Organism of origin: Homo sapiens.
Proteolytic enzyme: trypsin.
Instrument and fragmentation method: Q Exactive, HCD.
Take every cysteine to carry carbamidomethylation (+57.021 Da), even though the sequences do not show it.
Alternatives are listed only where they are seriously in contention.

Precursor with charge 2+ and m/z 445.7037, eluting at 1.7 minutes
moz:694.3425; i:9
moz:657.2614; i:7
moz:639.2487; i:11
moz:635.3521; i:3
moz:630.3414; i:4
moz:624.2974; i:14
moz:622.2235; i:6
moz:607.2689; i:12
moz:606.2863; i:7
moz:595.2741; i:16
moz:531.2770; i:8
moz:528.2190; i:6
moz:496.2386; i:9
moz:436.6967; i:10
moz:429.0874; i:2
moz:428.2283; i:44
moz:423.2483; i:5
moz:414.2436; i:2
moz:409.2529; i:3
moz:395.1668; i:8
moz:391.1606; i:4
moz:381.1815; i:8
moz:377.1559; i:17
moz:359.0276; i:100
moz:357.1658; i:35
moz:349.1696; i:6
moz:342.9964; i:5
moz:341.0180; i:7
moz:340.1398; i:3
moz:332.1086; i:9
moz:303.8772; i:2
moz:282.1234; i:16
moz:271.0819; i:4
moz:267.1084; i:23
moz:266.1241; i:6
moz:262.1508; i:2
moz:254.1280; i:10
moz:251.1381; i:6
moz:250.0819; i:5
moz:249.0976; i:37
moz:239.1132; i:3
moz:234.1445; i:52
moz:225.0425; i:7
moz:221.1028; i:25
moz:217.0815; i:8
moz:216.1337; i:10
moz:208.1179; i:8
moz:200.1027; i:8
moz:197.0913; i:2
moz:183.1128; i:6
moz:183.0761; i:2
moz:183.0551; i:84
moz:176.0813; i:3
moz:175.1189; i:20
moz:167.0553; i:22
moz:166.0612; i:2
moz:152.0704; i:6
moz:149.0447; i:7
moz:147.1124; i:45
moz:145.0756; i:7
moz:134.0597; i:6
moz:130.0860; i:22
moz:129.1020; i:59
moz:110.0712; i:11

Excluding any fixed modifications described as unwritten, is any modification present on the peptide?
None.

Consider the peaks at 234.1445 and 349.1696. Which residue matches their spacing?
A difference of 115.0251 is observed; it matches aspartate (D), residue mass 115.0269.

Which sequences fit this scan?
1) EHQFDSK | 99%

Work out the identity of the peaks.
y1-H2O = 129.1020, y2 = 234.1445, y1 = 147.1124, b2-H2O = 249.0976, b2 = 267.1084, y1-NH3 = 130.0860, b3-H2O = 377.1559, y5 = 624.2974, y5-NH3 = 607.2689, b5-H2O = 639.2487, immonium H = 110.0712, y2-H2O = 216.1337, prec-H2O++ = 436.6967, y4 = 496.2386, y6++ = 381.1815, b3 = 395.1668, y5-H2O = 606.2863, b5 = 657.2614, y3 = 349.1696, int. HQFD = 528.2190, int. QFD = 391.1606, a2 = 239.1132

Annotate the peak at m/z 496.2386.
m/z 496.2386 is labelled y4, which refers to the last 4 residues (FDSK), charge 1+.

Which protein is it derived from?
Ankyrin-3 (ANK3, Q12955), residues 1090 to 1096.

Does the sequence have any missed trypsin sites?
None.